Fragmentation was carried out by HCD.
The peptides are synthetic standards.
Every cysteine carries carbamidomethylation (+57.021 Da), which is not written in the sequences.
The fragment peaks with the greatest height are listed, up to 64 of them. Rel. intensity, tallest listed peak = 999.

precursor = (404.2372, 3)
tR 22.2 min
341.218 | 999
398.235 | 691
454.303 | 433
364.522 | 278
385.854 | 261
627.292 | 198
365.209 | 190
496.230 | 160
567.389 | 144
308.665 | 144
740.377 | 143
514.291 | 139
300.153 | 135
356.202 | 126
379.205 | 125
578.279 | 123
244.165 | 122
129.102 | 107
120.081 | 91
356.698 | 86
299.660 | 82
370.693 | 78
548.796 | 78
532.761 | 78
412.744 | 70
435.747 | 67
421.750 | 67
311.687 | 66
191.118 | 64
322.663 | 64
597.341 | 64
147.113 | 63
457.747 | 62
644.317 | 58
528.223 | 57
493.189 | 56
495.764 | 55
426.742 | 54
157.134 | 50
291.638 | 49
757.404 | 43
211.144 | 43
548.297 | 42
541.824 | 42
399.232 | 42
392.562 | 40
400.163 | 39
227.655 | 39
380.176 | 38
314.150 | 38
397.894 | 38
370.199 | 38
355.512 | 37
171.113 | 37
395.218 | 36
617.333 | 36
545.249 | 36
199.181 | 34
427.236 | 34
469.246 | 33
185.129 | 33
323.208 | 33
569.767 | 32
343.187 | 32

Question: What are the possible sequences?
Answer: QCKQVLLPPK
Chance of being right: 0.99

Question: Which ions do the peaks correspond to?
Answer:
147.113 y1
244.165 y2
341.218 y3
171.113 y3++
454.303 y4
227.655 y4++
567.389 y5
541.824 y9++
545.249 b4
644.317 b5
322.663 b5++
757.404 b6
379.205 b6++
435.747 b7++
129.102 y1-H2O
323.208 y3-H2O
400.163 b3-NH3
528.223 b4-NH3
627.292 b5-NH3
314.150 b5-NH3++
740.377 b6-NH3
370.199 b6-H2O++
370.693 b6-NH3++
426.742 b7-H2O++
427.236 b7-NH3++
398.235 precursor-H2O+++
211.144 internal-LP

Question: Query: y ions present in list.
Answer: y1, y2, y3, y4, y5 and y9.

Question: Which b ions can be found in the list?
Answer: b4, b5, b6 and b7.

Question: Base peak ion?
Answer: The peak at m/z 341.218 is the ion y3, which here means the last 3 residues (PPK), charge 1+.